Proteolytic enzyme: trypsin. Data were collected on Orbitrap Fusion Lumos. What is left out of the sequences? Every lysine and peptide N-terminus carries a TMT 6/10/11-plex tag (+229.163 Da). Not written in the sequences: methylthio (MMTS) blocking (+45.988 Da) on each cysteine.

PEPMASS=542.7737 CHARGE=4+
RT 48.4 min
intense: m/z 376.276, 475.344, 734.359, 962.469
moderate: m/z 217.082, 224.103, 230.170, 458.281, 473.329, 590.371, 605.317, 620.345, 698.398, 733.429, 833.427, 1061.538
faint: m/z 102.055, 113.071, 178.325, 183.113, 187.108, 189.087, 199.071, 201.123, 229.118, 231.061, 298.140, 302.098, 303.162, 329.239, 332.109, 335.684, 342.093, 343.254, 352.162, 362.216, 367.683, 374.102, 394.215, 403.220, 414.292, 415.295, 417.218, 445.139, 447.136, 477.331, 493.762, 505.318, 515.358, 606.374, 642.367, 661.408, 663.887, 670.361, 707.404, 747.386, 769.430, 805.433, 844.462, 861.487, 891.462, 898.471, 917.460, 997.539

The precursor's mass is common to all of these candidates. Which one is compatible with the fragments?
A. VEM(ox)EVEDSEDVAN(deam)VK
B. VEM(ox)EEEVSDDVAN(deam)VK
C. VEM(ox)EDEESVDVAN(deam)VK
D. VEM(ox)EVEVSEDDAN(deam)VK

Result: D, VEM(ox)EVEVSEDDAN(deam)VK.

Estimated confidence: confident
Fragment assignments: imm(E) 102.06, int. VS 187.11, int. SE-CO 189.09, int. SE-H2O 199.07, int. EV-CO 201.12, int. SE 217.08, int. EV 229.12, tag ion 230.17, int. DD 231.06, int. DDA 302.10, b1 329.24, int. SED 332.11, y1 376.28, int. SEDD 447.14, b2 458.28, y2 475.34, y3 590.37, b3 605.32, y4 661.41, b4-CH4SO 670.36, b4 734.36, b5-CH4SO 769.43, a5 805.43, b5 833.43, y6 891.46, b6-CH4SO 898.47, b6 962.47, b7-CH4SO 997.54, b7 1061.54